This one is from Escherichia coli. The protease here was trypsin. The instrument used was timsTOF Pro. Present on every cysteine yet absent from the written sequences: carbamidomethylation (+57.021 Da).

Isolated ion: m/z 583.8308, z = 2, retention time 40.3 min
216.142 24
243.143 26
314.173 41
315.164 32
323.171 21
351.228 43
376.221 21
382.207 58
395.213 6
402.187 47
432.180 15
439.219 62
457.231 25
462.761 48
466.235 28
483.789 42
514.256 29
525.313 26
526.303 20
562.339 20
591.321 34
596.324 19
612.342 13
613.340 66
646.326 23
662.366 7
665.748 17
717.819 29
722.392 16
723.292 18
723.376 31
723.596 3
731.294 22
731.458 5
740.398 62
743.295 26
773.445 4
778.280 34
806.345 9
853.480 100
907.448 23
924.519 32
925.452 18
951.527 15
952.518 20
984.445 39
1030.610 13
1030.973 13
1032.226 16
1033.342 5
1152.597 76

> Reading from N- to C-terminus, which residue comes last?
The residue is lysine (K).

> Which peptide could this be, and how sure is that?
ELALQSGLAHK
Probability: 0.99

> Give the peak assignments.
314.173 = b3 | 462.761 = y9^2 | 525.313 = y5 | 612.342 = y6 | 722.392 = y7-H2O | 723.376 = y7-NH3 | 740.398 = y7 | 853.480 = y8 | 924.519 = y9

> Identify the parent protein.
Pyruvate kinase I (pykF, P0AD62), residues 435 to 445.

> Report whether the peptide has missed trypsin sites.
No site was missed.

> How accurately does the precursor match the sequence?
Computed m/z 583.8300, giving +1.3 ppm error.